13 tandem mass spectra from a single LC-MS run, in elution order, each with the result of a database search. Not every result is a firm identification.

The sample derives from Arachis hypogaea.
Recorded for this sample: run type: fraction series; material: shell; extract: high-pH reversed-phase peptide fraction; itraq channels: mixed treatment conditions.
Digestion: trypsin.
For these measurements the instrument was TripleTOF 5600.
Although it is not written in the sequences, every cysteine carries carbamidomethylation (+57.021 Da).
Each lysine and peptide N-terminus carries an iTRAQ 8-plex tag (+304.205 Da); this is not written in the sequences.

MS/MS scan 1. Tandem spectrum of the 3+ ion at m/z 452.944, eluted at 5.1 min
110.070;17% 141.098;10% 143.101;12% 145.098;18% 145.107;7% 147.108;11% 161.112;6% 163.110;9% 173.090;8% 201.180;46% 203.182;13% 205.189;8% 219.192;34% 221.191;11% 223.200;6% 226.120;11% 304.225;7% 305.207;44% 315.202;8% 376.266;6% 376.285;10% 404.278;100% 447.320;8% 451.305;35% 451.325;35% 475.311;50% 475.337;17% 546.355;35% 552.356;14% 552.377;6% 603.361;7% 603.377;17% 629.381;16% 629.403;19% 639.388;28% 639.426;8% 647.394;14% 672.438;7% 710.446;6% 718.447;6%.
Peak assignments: 145.098 (internal AT-CO), 173.090 (internal AT), 376.285 (a1), 404.278 (b1), 447.320 (a2), 451.325 (y1), 475.311 (b2), 546.355 (b3), 552.356 (y2), 629.403 (b4-H2O), 639.388 (y3), 647.394 (b4), 710.446 (y4), 718.447 (b5)
Leading candidate: VAATASTK
Match probability: 90%
Protein match: Enoyl reductase (ER) domain-containing protein (Ahy_A06g029967, A0A445CUR8)

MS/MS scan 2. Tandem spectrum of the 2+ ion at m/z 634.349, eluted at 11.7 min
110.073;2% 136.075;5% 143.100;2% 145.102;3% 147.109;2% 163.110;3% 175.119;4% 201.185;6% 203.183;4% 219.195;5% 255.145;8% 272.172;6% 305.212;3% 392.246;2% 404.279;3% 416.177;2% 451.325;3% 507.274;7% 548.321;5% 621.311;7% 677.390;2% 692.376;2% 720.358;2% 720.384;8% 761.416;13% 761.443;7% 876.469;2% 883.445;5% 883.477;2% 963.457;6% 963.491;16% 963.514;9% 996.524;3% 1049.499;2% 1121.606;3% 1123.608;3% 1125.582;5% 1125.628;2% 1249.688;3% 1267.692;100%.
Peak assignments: 136.075 (Imm-Y), 175.119 (y1), 255.145 (y2-NH3), 272.172 (y2), 305.212 (whole tag), 392.246 (b1), 507.274 (b2), 548.321 (y4), 621.311 (b3), 720.384 (b4), 761.443 (y6), 876.469 (y7), 883.445 (b5), 996.524 (b6), 1267.692 (parent)
Leading candidate: SDNVYLPR
Match probability: 99%
Protein match: Lipoxygenase (Ahy_A09g045482, A0A445BMH6)

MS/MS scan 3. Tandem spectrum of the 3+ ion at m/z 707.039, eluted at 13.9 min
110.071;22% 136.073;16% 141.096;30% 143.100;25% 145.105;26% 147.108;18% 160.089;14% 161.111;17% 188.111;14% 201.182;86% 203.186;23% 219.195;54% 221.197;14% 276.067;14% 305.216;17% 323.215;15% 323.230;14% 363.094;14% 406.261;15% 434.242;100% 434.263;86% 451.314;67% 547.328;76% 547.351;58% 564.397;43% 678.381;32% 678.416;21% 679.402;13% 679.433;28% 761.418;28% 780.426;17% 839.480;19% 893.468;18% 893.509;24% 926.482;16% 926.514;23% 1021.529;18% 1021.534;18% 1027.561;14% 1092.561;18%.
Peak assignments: 363.094 (internal SCD), 406.261 (a1), 434.263 (b1), 451.314 (y1), 564.397 (y2), 678.381 (b3), 679.433 (y3), 761.418 (b4-H2O), 893.468 (b5), 926.482 (y5), 1021.529 (b6), 1092.561 (b7)
Leading candidate: EIMTNQATSCDLK
Match probability: 99%

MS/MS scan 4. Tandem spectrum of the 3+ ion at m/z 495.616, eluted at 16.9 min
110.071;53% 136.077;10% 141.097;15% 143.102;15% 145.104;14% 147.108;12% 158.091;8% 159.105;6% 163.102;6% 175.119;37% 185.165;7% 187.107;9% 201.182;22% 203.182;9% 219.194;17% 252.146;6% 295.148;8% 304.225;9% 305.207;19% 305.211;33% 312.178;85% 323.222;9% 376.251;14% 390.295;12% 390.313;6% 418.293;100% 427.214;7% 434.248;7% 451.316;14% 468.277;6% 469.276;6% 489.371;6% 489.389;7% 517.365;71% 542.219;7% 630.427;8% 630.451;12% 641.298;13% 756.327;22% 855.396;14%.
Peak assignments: 110.071 (Imm-H), 158.091 (y1-NH3), 175.119 (y1), 295.148 (y2-NH3), 305.211 (whole tag), 312.178 (y2), 418.293 (b1), 489.371 (a2), 517.365 (b2), 630.451 (b3), 641.298 (y5), 756.327 (y6), 855.396 (y7)
Leading candidate: IVIVDVDDHR
Match probability: 99%

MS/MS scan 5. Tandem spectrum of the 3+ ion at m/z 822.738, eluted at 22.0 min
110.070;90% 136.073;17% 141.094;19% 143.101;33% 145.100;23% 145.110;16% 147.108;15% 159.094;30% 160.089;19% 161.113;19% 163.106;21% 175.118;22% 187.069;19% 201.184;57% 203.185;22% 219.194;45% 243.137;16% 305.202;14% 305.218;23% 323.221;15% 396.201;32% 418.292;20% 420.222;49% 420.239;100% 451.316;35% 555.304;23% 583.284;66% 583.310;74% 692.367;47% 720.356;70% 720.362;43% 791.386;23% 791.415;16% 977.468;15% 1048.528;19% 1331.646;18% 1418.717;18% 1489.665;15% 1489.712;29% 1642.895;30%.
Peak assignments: 110.070 (Imm-H), 136.073 (Imm-Y), 159.094 (Imm-W), 187.069 (internal GE), 243.137 (y2-H2O), 396.201 (b4 2+), 420.239 (b1), 555.304 (a2), 583.310 (b2), 692.367 (a3), 720.362 (b3), 791.386 (b4), 977.468 (b5), 1048.528 (b6), 1331.646 (y13), 1489.712 (y15)
Leading candidate: DYHAWASGDTSREPLGTGEI
Match probability: 90%
Protein match: Uncharacterized protein (Ahy_A07g035031, A0A445CDA4)

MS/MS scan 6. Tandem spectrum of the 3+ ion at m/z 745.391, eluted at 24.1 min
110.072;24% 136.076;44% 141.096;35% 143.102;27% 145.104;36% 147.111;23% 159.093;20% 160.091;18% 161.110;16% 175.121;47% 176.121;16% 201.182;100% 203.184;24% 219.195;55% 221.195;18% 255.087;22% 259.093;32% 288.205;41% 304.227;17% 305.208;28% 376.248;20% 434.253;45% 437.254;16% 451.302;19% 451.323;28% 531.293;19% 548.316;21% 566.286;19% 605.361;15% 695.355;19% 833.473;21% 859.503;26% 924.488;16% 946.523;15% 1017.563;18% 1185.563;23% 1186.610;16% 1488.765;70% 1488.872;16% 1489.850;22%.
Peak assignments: 136.076 (Imm-Y), 175.121 (y1), 305.208 (whole tag), 531.293 (y4-NH3), 548.316 (y4), 695.355 (b4-H2O), 859.503 (y7), 946.523 (y8), 1017.563 (y9)
Leading candidate: SFSSSSGSVSASPTLPLYR
Match probability: 90%
Protein match: DNA primase large subunit (Ahy_B03g061805, A0A444ZS24)

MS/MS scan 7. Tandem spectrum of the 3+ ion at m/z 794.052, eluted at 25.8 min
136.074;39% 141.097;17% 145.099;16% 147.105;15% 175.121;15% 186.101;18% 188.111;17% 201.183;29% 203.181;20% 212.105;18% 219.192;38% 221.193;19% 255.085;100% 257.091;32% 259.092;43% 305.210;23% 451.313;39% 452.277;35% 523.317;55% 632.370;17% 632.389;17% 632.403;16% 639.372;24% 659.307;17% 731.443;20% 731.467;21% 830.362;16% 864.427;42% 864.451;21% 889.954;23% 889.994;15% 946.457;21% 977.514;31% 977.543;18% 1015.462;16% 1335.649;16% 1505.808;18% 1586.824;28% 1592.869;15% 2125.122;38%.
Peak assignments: 136.074 (Imm-Y), 175.121 (y1), 305.210 (whole tag), 632.389 (b3), 731.467 (b4), 1015.462 (y9)
Leading candidate: LVDVPEMNYSSDDQPNPR
Match probability: 60%
Other candidates: another sequence or form, probability 40%

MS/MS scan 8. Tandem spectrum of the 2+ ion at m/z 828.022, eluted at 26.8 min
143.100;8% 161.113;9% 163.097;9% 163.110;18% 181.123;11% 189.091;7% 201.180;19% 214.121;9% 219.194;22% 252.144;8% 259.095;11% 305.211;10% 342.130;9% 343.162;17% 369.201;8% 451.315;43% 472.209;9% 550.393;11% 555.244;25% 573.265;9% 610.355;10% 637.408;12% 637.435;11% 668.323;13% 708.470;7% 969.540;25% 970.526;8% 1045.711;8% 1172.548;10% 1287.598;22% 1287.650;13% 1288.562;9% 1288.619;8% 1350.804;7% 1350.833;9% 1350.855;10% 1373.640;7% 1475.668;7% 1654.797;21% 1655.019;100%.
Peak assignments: 305.211 (whole tag), 451.315 (y1), 550.393 (y2), 610.355 (b3), 1045.711 (y7)
Leading candidate: GFTPTILAVK
Match probability: 90%

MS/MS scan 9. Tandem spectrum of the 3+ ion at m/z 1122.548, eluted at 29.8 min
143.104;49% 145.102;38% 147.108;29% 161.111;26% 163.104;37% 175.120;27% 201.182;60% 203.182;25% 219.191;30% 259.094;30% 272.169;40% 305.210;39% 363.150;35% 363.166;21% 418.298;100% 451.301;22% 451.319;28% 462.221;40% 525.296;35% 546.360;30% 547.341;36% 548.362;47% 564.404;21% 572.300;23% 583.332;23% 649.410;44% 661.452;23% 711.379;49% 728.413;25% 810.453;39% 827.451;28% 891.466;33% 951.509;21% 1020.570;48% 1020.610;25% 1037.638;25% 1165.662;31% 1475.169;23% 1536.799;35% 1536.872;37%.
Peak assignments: 175.120 (y1), 272.169 (y2), 363.166 (internal SFQ), 418.298 (b1), 525.296 (y4-NH3), 546.360 (b2), 583.332 (y9 2+), 711.379 (y5-NH3), 810.453 (y6-NH3), 827.451 (y6), 951.509 (b7), 1020.570 (y8-NH3), 1165.662 (y9), 1536.799 (y12)
Leading candidate: LQSGSSSFQDEDEDIEEQPLVWNRPR
Match probability: 45%
Other candidates: LQSGSSSFQDEDEDLEEQPLVWNRPR, probability 45%
These differ only by I and L, which have the same mass.

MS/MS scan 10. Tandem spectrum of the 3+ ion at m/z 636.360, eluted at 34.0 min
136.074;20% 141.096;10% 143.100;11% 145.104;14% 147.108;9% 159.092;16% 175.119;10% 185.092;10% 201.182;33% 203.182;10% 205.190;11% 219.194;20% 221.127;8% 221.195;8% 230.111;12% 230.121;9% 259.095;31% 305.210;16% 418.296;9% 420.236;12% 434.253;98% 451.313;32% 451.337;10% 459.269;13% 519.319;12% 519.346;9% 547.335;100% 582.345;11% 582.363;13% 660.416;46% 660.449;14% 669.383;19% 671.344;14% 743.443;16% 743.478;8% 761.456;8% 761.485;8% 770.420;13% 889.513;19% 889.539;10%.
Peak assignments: 230.111 (internal TQ), 305.210 (whole tag), 434.253 (b1), 451.313 (y1), 519.346 (a2), 547.335 (b2), 582.363 (y2), 660.416 (b3), 669.383 (y3), 743.443 (b4-H2O), 761.485 (b4), 770.420 (y4), 889.539 (b5)
Leading candidate: ELITQFTTSMK
Match probability: 99%
Protein match: Alpha-mannosidase (Ahy_A06g029472, A0A445CTG4)

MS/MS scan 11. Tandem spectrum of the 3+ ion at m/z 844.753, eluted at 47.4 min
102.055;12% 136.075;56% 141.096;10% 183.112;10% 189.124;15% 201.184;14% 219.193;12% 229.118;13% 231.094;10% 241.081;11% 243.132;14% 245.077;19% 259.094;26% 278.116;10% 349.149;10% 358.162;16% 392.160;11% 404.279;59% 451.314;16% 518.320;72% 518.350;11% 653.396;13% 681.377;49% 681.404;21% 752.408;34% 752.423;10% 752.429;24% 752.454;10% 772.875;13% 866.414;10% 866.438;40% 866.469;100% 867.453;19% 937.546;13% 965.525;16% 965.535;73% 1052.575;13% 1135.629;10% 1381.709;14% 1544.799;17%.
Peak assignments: 102.055 (Imm-E), 136.075 (Imm-Y), 189.124 (y2), 229.118 (internal LD), 241.081 (internal EE-H2O), 243.132 (internal EI), 245.077 (internal DE), 259.094 (internal EE), 278.116 (internal NY), 349.149 (internal NYA), 358.162 (internal LDE), 404.279 (b1), 518.320 (b2), 653.396 (a3), 681.377 (b3), 752.423 (b4), 866.469 (b5), 937.546 (a6), 965.535 (b6), 1052.575 (b7), 1381.709 (b10)
Leading candidate: VNYANVSTNNYALDEIEEVA
Match probability: 90%

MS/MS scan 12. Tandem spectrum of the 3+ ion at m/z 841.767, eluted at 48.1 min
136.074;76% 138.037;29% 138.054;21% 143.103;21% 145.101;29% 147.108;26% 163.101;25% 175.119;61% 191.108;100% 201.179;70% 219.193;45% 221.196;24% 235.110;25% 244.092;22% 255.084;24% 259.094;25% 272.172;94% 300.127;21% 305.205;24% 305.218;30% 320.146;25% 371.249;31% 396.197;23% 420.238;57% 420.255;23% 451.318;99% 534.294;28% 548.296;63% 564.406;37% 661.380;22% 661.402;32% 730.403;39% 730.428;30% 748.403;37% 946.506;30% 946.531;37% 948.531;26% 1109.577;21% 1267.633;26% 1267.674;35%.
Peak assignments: 136.074 (Imm-Y), 175.119 (y1), 272.172 (y2), 300.127 (internal GNQ), 420.238 (b1), 534.294 (y4), 548.296 (b2), 661.380 (b3), 730.403 (b4-H2O), 748.403 (b4), 946.506 (y8), 948.531 (b6), 1109.577 (y9), 1267.633 (b9)
Leading candidate: DQISISFGDFYGNQIYVPR
Match probability: 99%

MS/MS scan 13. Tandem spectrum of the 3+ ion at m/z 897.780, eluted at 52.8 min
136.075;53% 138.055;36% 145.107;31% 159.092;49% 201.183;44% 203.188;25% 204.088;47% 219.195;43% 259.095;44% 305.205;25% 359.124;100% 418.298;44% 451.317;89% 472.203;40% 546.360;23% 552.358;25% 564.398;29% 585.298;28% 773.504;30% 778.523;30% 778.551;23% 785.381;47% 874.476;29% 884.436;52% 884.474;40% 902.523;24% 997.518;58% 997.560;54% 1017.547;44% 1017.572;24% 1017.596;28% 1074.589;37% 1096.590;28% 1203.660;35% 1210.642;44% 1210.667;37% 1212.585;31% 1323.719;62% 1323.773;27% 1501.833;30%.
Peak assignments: 136.075 (Imm-Y), 159.092 (Imm-W), 418.298 (b1), 451.317 (y1), 472.203 (internal QVED), 546.360 (b2), 552.358 (y2), 902.523 (b5), 1017.547 (b6)
Leading candidate: LQQVEDWLYDDGEDETK
Match probability: 90%
Protein match: Uncharacterized protein (Ahy_A09g046565, A0A445BQ62)